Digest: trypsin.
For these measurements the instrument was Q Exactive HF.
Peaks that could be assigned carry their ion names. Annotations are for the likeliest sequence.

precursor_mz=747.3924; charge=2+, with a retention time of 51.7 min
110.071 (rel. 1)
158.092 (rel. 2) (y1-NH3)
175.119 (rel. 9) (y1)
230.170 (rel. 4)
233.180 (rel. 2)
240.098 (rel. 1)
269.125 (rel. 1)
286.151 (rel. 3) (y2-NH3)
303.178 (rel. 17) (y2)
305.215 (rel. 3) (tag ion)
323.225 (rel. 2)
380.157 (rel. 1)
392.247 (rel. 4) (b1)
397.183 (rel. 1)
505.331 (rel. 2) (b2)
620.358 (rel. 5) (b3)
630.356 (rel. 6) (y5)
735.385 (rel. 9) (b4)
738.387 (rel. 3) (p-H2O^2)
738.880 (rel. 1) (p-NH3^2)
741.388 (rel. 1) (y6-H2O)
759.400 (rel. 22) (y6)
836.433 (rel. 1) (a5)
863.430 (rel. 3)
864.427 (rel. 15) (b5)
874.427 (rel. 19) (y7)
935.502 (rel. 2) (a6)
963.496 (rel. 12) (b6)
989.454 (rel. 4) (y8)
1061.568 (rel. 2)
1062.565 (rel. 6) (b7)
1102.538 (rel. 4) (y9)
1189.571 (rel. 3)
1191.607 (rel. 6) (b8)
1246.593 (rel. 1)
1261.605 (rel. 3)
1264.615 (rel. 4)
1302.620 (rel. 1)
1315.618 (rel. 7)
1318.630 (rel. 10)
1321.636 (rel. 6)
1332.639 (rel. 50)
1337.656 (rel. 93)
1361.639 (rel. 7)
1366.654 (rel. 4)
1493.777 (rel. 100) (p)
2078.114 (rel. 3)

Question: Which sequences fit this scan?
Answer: (tmtpro)-SIDDEVVEQR, very strong, 99%

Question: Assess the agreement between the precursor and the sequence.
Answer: The theoretical value, m/z 747.3920, yields a relative error of +0.6 ppm.